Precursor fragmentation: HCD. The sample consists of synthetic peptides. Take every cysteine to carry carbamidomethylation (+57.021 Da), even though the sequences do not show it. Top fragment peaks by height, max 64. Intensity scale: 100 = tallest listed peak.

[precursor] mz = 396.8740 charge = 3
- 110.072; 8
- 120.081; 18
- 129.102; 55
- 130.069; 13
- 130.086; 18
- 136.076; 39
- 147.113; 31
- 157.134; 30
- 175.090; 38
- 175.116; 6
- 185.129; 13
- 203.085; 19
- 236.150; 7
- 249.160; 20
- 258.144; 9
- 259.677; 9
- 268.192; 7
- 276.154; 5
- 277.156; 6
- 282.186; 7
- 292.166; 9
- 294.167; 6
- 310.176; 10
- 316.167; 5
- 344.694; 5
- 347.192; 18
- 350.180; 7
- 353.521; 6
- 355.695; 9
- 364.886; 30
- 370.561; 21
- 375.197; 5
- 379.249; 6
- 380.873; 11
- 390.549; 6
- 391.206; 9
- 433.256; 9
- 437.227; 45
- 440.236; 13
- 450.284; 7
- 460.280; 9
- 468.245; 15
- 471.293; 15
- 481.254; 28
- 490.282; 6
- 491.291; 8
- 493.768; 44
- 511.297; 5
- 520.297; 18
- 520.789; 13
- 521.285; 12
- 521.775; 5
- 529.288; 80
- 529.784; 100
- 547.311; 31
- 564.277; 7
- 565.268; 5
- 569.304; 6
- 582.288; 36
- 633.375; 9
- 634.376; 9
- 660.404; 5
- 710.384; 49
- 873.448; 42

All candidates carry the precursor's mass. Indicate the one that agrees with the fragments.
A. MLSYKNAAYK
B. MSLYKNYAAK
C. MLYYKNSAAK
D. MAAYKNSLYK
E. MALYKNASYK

E
b and y ion matches: 3 for A, 2 for B, 4 for C, 5 for D and 12 for E.

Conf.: almost certain
Annotation:
m/z 529.288: y9(2+)
m/z 129.102: y1-H2O
m/z 710.384: y6
m/z 437.227: y7(2+)
m/z 493.768: y8(2+)
m/z 873.448: y7
m/z 136.076: imm Y
m/z 175.090: a2
m/z 582.288: y5
m/z 147.113: y1
m/z 157.134: int. AL-CO
m/z 249.160: int. LY-CO
m/z 203.085: b2
m/z 130.086: y1-NH3
m/z 468.245: y4
m/z 185.129: int. AL
m/z 310.176: y2
m/z 292.166: y2-H2O
m/z 355.695: y6(2+)
m/z 564.277: y5-H2O
m/z 277.156: int. LY
m/z 316.167: b3